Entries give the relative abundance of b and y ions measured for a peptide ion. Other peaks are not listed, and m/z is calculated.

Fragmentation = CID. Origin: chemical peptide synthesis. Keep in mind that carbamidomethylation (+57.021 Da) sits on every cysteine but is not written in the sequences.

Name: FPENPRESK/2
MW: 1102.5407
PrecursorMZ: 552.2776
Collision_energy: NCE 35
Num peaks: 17
234.145 10 y2
245.128 7 b2
363.187 1 y3
365.696 2 y6++
374.171 9 b3
430.217 12 y7++
435.709 2 b7++
479.225 100 b8++
488.214 46 b4
519.289 4 y4
616.341 22 y5
730.384 26 y6
741.368 2 b6
859.427 20 y7
870.410 21 b7
956.480 8 y8
957.442 10 b8

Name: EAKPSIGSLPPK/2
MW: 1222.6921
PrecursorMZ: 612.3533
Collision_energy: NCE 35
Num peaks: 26
201.087 2 b2
244.166 5 y2
329.182 4 b3
341.218 31 y3
342.190 3 b7++
426.235 3 b4
442.248 1 b9++
448.266 5 y9++
454.302 7 y4
490.774 2 b10++
512.313 30 y10++
539.301 2 b11++
541.334 2 y5
547.832 34 y11++
598.356 10 y6
626.351 1 b6
683.372 3 b7
711.440 2 y7
770.404 1 b8
798.472 4 y8
883.488 9 b9
895.525 100 y9
980.541 3 b10
1023.620 2 y10
1077.594 5 b11
1094.657 7 y11

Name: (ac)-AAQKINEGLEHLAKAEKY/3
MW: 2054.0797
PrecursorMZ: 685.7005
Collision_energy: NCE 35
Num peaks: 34
255.632 8 y4++
310.176 12 y2
313.151 8 b3
355.198 8 y6++
439.219 4 y3
441.246 8 b4
480.269 28 y8++
484.264 8 b9++
510.256 20 y4
544.790 12 y9++
548.785 8 b10++
554.330 24 b5
601.332 8 y10++
617.315 64 b11++
629.843 36 y11++
638.351 20 y5
668.373 52 b6
673.857 44 b12++
709.388 44 y6
751.386 40 y13++
773.423 28 b14++
797.415 8 b7
807.928 100 y14++
808.941 32 b15++
822.472 28 y7
854.437 16 b8
871.975 72 y15++
873.463 100 b16++
937.510 20 b17++
959.531 16 y8
967.521 8 b9
971.523 8 y17++
1088.573 8 y9
1096.563 16 b10

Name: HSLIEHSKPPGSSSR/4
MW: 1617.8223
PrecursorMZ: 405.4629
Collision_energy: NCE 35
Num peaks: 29
175.119 3 y1
225.098 19 b2
262.151 6 y2
290.658 6 b5++
295.648 10 y6++
338.182 23 b3
344.175 100 y7++
347.181 97 y10+++
349.183 16 y3
359.188 26 b6++
376.205 10 b10+++
390.195 13 y11+++
395.212 16 b11+++
427.890 10 y12+++
436.215 23 y4
451.266 61 b4
465.584 19 y13+++
466.751 16 b8++
482.244 10 b14+++
493.237 29 y5
494.595 90 y14+++
515.277 6 b9++
520.268 35 y10++
563.804 6 b10++
580.309 35 b5
584.789 6 y11++
590.289 19 y6
641.331 6 y12++
687.342 32 y7

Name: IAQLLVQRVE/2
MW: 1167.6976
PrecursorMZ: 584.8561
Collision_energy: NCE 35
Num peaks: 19
185.128 1 b2
247.129 9 y2
313.187 10 b3
403.230 23 y3
426.271 12 b4
461.795 95 b8++
492.795 13 y8++
511.329 100 b9++
528.314 2 y9++
531.289 31 y4
539.355 25 b5
630.357 49 y5
638.424 21 b6
743.441 26 y6
766.482 14 b7
856.525 13 y7
922.583 24 b8
984.584 2 y8
1021.652 12 b9

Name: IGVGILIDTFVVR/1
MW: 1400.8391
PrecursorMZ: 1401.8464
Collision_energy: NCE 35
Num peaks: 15
440.287 1 b5
520.324 3 y4
553.371 3 b6
621.372 100 y5
736.399 6 y6
781.482 2 b8
882.529 2 b9
962.567 4 y8
1029.598 2 b10
1075.651 3 y9
1128.666 3 b11
1132.672 6 y10
1227.735 1 b12
1231.741 7 y11
1288.762 2 y12

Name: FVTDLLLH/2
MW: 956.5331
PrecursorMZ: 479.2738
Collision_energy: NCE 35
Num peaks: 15
156.077 1 y1
247.144 34 b2
248.168 3 y4++
269.161 3 y2
348.192 6 b3
356.205 2 y6++
382.245 7 y3
405.740 2 y7++
463.219 3 b4
495.329 4 y4
576.303 2 b5
610.356 7 y5
689.387 2 b6
711.404 100 y6
810.472 2 y7

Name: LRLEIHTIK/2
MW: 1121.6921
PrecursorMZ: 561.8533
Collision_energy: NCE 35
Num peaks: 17
260.197 11 y2
270.192 5 b2
361.245 18 y3
381.735 20 b6++
383.277 2 b3
432.259 100 b7++
488.801 52 b8++
498.303 34 y4
505.311 5 y8++
512.319 36 b4
611.388 16 y5
625.403 20 b5
740.430 2 y6
762.462 36 b6
853.514 14 y7
863.510 25 b7
976.594 39 b8

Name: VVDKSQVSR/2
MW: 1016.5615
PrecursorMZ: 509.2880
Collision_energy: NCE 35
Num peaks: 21
175.119 12 y1
199.144 13 b2
245.143 4 y4++
262.151 14 y2
288.659 3 y5++
314.171 9 b3
352.706 30 y6++
361.219 10 y3
410.220 85 y7++
422.232 1 b8++
442.266 12 b4
459.754 43 y8++
489.278 22 y4
529.298 4 b5
576.310 100 y5
657.357 3 b6
704.405 22 y6
756.425 6 b7
819.432 71 y7
843.457 9 b8
918.500 1 y8

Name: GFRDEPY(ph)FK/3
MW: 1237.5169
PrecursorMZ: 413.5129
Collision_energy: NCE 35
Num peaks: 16
181.103 1 b3++
205.097 3 b2
238.616 6 b4++
294.181 39 y2
303.138 27 b5++
317.635 100 y4++
351.664 21 b6++
361.198 3 b3
439.670 4 y6++
473.179 26 b7++
476.225 9 b4
517.721 25 y7++
537.211 23 y3
546.713 3 b8++
605.268 38 b5
634.264 50 y4

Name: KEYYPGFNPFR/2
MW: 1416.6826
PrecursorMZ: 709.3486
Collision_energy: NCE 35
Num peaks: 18
258.145 14 b2
417.716 5 y7++
419.240 6 y3
421.208 14 b3
499.248 4 y8++
533.283 5 y4
584.271 24 b4
680.352 4 y5
681.324 3 b5
737.373 6 y6
738.346 3 b6
834.426 100 y7
885.414 2 b7
997.489 23 y8
999.457 3 b8
1160.552 25 y9
1243.578 2 b10
1289.595 16 y10

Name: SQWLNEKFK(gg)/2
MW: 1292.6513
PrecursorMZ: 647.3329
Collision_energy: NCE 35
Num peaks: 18
216.098 23 b2
261.156 23 y1
390.206 2 y5++
402.177 42 b3
408.224 30 y2
515.261 25 b4
517.259 6 b8++
536.319 34 y3
539.788 53 y7++
603.817 8 y8++
629.304 34 b5
665.362 25 y4
758.347 18 b6
779.405 100 y5
886.442 7 b7
892.489 56 y6
1033.510 32 b8
1078.568 77 y7